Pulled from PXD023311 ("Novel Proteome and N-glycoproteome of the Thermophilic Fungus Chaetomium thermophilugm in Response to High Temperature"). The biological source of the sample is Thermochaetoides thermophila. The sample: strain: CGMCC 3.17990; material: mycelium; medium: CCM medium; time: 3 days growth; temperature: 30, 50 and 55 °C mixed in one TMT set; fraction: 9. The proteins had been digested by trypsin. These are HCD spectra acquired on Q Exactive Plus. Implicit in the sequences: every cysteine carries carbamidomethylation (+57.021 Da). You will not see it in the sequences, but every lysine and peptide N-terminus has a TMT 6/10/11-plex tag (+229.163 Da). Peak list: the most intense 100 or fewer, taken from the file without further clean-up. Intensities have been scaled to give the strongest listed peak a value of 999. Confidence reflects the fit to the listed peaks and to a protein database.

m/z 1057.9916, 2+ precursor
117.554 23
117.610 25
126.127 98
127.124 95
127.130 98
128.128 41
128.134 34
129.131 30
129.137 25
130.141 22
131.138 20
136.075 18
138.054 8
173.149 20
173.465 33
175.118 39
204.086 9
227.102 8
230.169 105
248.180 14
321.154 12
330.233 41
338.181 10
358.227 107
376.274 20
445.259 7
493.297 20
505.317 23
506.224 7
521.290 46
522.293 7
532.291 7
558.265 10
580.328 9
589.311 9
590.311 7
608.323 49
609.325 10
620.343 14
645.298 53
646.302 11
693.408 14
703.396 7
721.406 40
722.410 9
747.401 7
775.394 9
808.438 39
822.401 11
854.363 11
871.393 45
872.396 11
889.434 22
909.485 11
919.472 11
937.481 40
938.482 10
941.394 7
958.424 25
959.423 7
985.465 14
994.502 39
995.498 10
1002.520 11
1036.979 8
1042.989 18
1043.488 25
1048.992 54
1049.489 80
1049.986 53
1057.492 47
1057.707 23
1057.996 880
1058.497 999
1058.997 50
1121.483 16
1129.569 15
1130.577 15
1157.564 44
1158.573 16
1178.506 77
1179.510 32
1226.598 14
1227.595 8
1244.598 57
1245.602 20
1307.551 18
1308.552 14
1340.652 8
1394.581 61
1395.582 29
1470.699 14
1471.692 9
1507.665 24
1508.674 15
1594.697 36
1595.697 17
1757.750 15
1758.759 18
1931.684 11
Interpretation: QYSLSEGYSPESGYYR
Confidence: 99%
Elemental formula: C92[13C]4H136N21[15N]O32
Calculated monoisotopic mass: 2113.9796 Da
Share of listed intensity explained: 90%
Cleavages seen: 13 of 15
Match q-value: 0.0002
Protein match: nitric oxide dioxygenase (CTHT_0019520, G0S336)
Location: 209-224
Species: Chaetomium thermophilum
Residues whose order the peaks leave open: P10-E11, G13-Y14
Interpreted peaks: 126.127 (tag reporter); 127.124 (tag reporter); 127.130 (tag reporter); 128.128 (tag reporter); 128.134 (tag reporter); 129.131 (tag reporter); 129.137 (tag reporter); 130.141 (tag reporter); 131.138 (tag reporter); 136.075 (Imm-Y); 175.118 (y1); 227.102 (int. PE); 230.169 (whole tag); 321.154 (y2-17); 330.233 (a1); 338.181 (y2); 358.227 (b1); 493.297 (a2); 521.290 (b2); 522.293 (b2 M+1); 558.265 (y4); 580.328 (a3); 608.323 (b3); 609.325 (b3 M+1); 645.298 (y5); 646.302 (y5 M+1); 693.408 (a4); 703.396 (b4-18); 721.406 (b4); 722.410 (b4 M+1); 808.438 (b5); 854.363 (y7-17); 871.393 (y7); 872.396 (y7 M+1); 909.485 (a6); 919.472 (b6-18); 937.481 (b6); 938.482 (b6 M+1); 941.394 (y8-17); 958.424 (y8); 959.423 (y8 M+1); 994.502 (b7); 995.498 (b7 M+1); 1048.992 (precursor-18^2); 1049.489 (precursor-17^2); 1049.986 (precursor-17^2 M+1); 1057.996 (precursor^2); 1058.497 (precursor^2 M+1); 1058.997 (precursor^2 M+2); 1121.483 (y9); 1129.569 (a8); 1130.577 (a8 M+1); 1157.564 (b8); 1158.573 (b8 M+1); 1178.506 (y10); 1179.510 (y10 M+1); 1244.598 (b9); 1245.602 (b9 M+1); 1307.551 (y11); 1308.552 (y11 M+1); 1394.581 (y12); 1395.582 (y12 M+1); 1470.699 (b11); 1471.692 (b11 M+1); 1507.665 (y13); 1508.674 (y13 M+1); 1594.697 (y14); 1595.697 (y14 M+1); 1757.750 (y15); 1758.759 (y15 M+1)